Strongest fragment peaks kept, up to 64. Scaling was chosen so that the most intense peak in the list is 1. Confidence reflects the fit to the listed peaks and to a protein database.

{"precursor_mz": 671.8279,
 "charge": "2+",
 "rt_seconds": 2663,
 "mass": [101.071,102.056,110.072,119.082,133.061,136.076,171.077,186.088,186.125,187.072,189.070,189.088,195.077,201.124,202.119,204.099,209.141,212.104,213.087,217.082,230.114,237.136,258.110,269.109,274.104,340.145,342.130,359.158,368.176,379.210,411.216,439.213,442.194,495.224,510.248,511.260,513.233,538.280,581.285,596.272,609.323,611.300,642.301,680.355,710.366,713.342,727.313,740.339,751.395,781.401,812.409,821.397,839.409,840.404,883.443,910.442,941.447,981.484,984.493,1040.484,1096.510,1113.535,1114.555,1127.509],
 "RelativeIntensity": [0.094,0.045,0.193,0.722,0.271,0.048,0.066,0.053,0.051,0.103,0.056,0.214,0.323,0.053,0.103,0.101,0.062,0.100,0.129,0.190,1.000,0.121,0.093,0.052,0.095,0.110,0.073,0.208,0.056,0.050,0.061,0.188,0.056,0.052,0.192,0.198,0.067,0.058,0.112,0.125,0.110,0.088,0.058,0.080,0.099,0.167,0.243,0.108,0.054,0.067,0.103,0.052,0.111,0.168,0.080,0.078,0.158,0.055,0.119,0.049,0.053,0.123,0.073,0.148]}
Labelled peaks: {"y1 +N": 133.061, "y2 +A": 204.099, "y5 +HVA": 511.260, "y6 +M": 642.301, "y7 +A": 713.342, "y8 +V": 812.409, "y9 +A": 883.443, "y10 +T": 984.493, "y11 +E": 1113.535, "b2 +TQ": 230.114, "b3 +E": 359.158, "y2-H2O": 186.088, "y2-NH3": 187.072, "y3-NH3": 258.110, "y11-NH3": 1096.510, "b2-H2O": 212.104, "b2-NH3": 213.087, "b3-NH3": 342.130, "b4-H2O": 442.194, "b5-H2O": 513.233, "a2": 202.119, "internal HV-CO": 209.141, "internal HV": 237.136, "internal MH": 269.109, "internal AMH": 340.145, "internal MHV": 368.176, "internal HVAA": 379.210, "internal VAMH": 439.213, "Q immonium": 101.071, "E immonium": 102.056, "H immonium": 110.072}
First choice: TQETAVAMHVAAN, 0.99
Mods: none
Molecular formula: C55H91N17O20S
Calculated monoisotopic mass: 1341.6347 Da
Explained intensity: 50%
From protein: AT-rich interactive domain-containing protein 1A (ARID1A, O14497)
Protein positions: 894-906
Species: Homo sapiens
Observed mass: 1341.641 Da
Residues whose order the peaks leave open: T1-Q2, H9-A11

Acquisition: Sample from Homo sapiens. The sample: material: cultured cells; fraction: HILIC fraction 11. Fragmentation used: HCD.